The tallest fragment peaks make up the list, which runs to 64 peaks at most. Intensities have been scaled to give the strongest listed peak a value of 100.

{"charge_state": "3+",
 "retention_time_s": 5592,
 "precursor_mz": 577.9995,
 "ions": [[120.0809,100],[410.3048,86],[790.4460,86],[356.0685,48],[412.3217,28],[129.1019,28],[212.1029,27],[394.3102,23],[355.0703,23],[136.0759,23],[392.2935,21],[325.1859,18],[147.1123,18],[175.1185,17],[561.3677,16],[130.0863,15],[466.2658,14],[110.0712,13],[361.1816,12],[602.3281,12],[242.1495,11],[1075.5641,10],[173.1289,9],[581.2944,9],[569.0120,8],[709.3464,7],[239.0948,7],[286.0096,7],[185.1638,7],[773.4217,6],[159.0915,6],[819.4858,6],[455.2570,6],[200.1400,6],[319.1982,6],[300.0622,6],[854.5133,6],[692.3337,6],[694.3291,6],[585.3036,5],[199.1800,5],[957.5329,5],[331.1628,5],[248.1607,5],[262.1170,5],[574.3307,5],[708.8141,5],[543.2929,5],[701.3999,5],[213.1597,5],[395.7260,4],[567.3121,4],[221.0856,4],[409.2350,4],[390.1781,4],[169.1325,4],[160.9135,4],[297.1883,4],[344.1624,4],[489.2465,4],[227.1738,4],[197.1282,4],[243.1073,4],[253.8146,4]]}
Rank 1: VLQNFVQIPNIFATK
Certainty: 99%
Alternatives: none in contention
Mods: none; Elemental formula: C82H130N20O21; Theoretical neutral mass: 1730.9719 Da; Error: +2.7 ppm; Backbone bonds with an ion: 9 of 14; Protein: Uncharacterized protein LOC552650 (552650, A0A7M7RBW5); Location: 179-193; Order not fixed by the main ion series: V1-L2, Q3-N4, Q7-I8, P9-I11
Peak annotations:
  147.1123 y1
  248.1607 y2
  319.1982 y3
  466.2658 y4
  790.4460 y7
  395.7260 y7^2+
  213.1597 b2
  455.2570 b4
  602.3281 b5
  701.3999 b6
  129.1019 y1-H2O
  130.0863 y1-NH3
  773.4217 y7-NH3
  585.3036 b5-NH3
  185.1638 a2
  574.3307 a5
  325.1859 internal IPN
  390.1781 internal QNF
  489.2465 internal QNFV
  543.2929 internal PNIFA
  120.0809 imm(F)

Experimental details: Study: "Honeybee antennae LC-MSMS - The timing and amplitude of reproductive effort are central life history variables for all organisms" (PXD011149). Biological source: Apis mellifera. Nurse bee antennae homogenized in liquid nitrogen, urea/thiourea/CHAPS lysis, trypsin digestion, high pH reversed-phase fractionation into 7 fractions; nano-LC-MS/MS on Q Exactive HF with EASY-nLC 1200; label-free quantification in PEAKS. Protease used: trypsin.